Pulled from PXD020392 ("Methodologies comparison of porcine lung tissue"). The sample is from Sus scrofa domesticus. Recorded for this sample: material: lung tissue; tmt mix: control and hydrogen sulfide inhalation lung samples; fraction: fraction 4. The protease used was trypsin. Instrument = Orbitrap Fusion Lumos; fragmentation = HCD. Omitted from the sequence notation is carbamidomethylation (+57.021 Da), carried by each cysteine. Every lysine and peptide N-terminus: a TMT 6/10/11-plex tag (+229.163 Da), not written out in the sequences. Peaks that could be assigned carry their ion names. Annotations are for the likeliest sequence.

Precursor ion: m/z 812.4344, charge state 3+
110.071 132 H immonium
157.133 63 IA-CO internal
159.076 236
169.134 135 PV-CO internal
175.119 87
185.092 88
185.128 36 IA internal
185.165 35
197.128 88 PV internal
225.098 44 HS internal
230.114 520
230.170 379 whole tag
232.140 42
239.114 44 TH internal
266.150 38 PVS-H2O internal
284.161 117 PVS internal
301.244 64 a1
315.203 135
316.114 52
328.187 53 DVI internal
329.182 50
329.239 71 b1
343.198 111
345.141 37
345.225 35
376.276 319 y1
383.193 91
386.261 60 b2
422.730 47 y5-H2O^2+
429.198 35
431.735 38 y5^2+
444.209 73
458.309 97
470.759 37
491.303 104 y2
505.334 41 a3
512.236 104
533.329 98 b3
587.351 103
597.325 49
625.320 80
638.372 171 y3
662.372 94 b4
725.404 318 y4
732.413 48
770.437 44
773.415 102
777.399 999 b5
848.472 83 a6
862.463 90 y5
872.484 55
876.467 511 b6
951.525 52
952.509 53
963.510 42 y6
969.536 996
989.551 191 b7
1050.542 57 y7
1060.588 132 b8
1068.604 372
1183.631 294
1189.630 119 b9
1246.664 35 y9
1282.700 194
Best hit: VGFEDVIAEPVSTHSFDK, 0.99
Mods: only the fixed ones; Intensity explained: 53%; Protein match: Caveolin-2 (CAV2, Q2QLE2); Location: 51-68; Organism: Sus scrofa; Neutral mass: 2434.281 Da